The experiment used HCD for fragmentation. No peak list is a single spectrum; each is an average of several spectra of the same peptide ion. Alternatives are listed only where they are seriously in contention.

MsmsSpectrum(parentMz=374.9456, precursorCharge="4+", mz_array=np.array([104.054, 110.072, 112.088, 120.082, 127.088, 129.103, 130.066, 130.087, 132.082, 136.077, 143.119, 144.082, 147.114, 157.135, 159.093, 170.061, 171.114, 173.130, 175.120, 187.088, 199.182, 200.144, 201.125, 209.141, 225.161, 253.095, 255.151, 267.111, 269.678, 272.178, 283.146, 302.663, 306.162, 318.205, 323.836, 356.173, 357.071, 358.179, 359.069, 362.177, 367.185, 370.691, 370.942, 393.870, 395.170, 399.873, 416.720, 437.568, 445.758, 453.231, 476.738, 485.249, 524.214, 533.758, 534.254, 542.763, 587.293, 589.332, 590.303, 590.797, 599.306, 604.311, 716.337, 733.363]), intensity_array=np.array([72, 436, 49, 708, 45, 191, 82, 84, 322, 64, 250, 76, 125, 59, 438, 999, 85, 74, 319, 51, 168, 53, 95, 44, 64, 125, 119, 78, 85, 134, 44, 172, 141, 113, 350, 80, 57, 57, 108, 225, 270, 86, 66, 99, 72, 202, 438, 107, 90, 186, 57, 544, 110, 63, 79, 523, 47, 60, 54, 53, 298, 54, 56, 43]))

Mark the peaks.
ion	m/z
y_1	175.120
y_5²⁺	302.663
y_6	733.363
y_6²⁺	367.185
y_7²⁺	416.720
y_8²⁺	485.249
y_8³⁺	323.836
y_9²⁺	542.763
y_9³⁺	362.177
y_10²⁺	599.306
y_10³⁺	399.873
y_11³⁺	437.568
y_5-NH3	587.293
y_6-NH3	716.337
y_6-H2O²⁺	358.179
y_8-NH3²⁺	476.738
y_9-H2O²⁺	533.758
y_9-NH3²⁺	534.254
y_10-H2O²⁺	590.303
y_10-NH3²⁺	590.797
a_2	272.178
precursor-NH3⁴⁺	370.691
internal DH	253.095
imm(H)	110.072
imm(R-NH3)	112.088
imm(W)	159.093
precursor-NH3⁴⁺ isotope	370.942

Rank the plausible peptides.
#1 WILDHVEGSRER	high, 99%

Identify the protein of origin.
Glycerol kinase (glpK, P0A6F3), residues 144 to 155.

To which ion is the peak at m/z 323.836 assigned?
The identity of the m/z 323.836 peak is y_8³⁺: the last 8 residues (HVEGSRER), charge 3+.